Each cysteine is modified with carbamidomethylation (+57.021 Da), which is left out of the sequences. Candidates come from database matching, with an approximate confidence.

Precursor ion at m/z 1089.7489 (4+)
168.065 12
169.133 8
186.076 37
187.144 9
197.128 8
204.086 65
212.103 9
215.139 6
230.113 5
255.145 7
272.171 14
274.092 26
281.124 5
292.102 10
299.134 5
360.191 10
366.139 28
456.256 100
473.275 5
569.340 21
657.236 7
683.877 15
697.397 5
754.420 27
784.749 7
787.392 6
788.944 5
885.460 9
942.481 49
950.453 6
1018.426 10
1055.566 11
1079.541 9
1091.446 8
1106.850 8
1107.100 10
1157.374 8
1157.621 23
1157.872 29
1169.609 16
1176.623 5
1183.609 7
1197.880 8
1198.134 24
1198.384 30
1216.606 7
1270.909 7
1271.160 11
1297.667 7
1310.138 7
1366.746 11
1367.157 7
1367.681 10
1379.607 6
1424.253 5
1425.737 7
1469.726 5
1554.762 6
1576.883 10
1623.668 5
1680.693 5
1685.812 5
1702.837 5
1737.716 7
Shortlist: {"TLTQNTQYNDAEDEGGPNSYPVYLMEQQNLGMGQIPSPR": "99%"}
Elemental formula: C185H283N51O67S2; Calculated mass: 4354.9747 Da; Precursor mass error: -1.9 ppm; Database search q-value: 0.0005; Neutral mass: 4354.966 Da
Matched peaks:
168.065 12 none
169.133 8 none
186.076 37 none
187.144 9 a2
197.128 8 b2-H2O
204.086 65 none
212.103 9 internal-PN
215.139 6 b2
230.113 5 internal-TQ
255.145 7 y2-NH3
272.171 14 y2
274.092 26 none
281.124 5 internal-PNS-H2O
292.102 10 none
299.134 5 internal-PNS
360.191 10 internal-YPV
366.139 28 none
456.256 100 y4
473.275 5 internal-PVYL
569.340 21 y5
657.236 7 none
683.877 15 none
697.397 5 y6
754.420 27 y7
784.749 7 none
787.392 6 b7
788.944 5 none
885.460 9 y8
942.481 49 y9
950.453 6 b8
1018.426 10 none
1055.566 11 y10
1079.541 9 y19(2+)
1091.446 8 none
1106.850 8 none
1107.100 10 none
1157.374 8 none
1157.621 23 none
1157.872 29 none
1169.609 16 y11
1176.623 5 none
1183.609 7 none
1197.880 8 none
1198.134 24 none
1198.384 30 none
1216.606 7 none
1270.909 7 none
1271.160 11 none
1297.667 7 y12
1310.138 7 y23(2+)
1366.746 11 none
1367.157 7 y25(2+)
1367.681 10 none
1379.607 6 b12
1424.253 5 none
1425.737 7 y13
1469.726 5 none
1554.762 6 y14
1576.883 10 none
1623.668 5 b14
1680.693 5 b15
1685.812 5 y15
1702.837 5 none
1737.716 7 b16

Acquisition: Proteins were digested with trypsin. Method used for fragmentation: HCD.